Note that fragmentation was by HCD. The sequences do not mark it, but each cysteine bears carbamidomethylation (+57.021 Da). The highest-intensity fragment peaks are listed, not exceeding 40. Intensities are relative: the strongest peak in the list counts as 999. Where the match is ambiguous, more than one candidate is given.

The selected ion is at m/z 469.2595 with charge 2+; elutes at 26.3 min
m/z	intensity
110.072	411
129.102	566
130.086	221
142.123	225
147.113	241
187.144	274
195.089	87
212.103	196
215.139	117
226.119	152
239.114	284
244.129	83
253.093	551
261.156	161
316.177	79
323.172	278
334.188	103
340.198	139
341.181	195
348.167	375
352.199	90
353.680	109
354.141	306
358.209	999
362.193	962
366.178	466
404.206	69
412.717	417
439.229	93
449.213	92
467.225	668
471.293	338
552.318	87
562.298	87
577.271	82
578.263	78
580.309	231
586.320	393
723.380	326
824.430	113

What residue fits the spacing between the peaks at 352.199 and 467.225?
The interval measures 115.026 and matches aspartate (D), residue mass 115.027.

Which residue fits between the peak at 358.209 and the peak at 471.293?
The separation is 113.084, consistent with leucine or isoleucine (L/I) at residue mass 113.084.

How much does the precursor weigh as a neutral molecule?
M = (m/z − 1.00728) × 2 = 936.504 Da.

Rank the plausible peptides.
{"ITHDIPNK": "99%"}

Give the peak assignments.
358.209 -> y3+, 362.193 -> y6++, 467.225 -> b4+, 129.102 -> y1-H2O+, 253.093 -> int. HD, 366.178 -> int. HDI, 412.717 -> y7++, 110.072 -> immonium H, 586.320 -> y5+, 471.293 -> y4+, 723.380 -> y6+, 354.141 -> int. THD, 239.114 -> int. TH, 187.144 -> a2+, 147.113 -> y1+, 580.309 -> b5+, 130.086 -> y1-NH3+, 212.103 -> int. PN, 341.181 -> y3-NH3+, 261.156 -> y2+, 340.198 -> y3-H2O+, 215.139 -> b2+, 824.430 -> y7+, 353.680 -> y6-NH3++, 334.188 -> b3-H2O+, 439.229 -> a4+, 449.213 -> b4-H2O+, 352.199 -> b3+, 562.298 -> b5-H2O+, 552.318 -> a5+, 244.129 -> y2-NH3+, 404.206 -> y7-NH3++

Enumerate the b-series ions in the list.
b2, b3, b4 and b5.

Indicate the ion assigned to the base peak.
Peak m/z 358.209 -> y3+: the last 3 residues (PNK), charge 1+.